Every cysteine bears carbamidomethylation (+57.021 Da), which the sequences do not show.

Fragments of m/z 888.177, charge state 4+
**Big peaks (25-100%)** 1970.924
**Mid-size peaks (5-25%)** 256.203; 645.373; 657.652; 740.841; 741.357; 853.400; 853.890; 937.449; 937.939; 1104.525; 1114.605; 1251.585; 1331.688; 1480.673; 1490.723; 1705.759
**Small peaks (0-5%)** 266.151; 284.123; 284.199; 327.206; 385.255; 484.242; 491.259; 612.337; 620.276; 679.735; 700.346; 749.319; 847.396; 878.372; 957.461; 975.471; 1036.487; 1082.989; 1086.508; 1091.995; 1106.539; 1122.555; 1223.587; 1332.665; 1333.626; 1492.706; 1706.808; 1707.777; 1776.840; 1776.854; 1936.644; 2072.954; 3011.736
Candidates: {"[Acetyl]-SKPTGVESFEFVQTPPAPQPTFEKEEECGVR": "90%"}
PTMs: acetylation on the N-terminus | Monoisotopic mass: 3548.6770 Da | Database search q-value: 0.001 | Order not fixed by the main ion series: S1-V6, E7-F9, V12-Q13, P18-Q19, P20-K24, E27-R31
Peak labels: 266.151 int. PPA | 327.206 a3+ | 484.242 int. PTGVE | 491.259 int. PPAPQ | 612.337 b6+ | 620.276 y5+ | 657.652 y17+++ | 740.841 y12++ | 749.319 y6+ | 853.400 y14++ | 878.372 y7+ | 937.449 y16++ | 957.461 b9-H2O+ | 975.471 b9+ | 1036.487 y18++ | 1086.508 b10-H2O+ | 1091.995 y19-NH3++ | 1104.525 b10+ | 1223.587 y21++ | 1251.585 b11+ | 1332.665 b12-H2O+ | 1333.626 b12-NH3+ | 1480.673 y12+ | 1705.759 y14+ | 1776.840 y15+ | 1970.924 y17+

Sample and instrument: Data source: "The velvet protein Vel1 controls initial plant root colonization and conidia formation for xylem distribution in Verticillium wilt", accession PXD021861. The sample comes from Verticillium dahliae JR2. Experimental condition: strain: JR2; material: mycelium; medium: potato dextrose medium; time: 72 h growth; extract: GFP-Trap affinity pull-down. Proteins were cut into peptides with trypsin. Note that the instrument was Q Exactive HF. Fragments with a clear isotope pattern were recalculated as singly charged ions.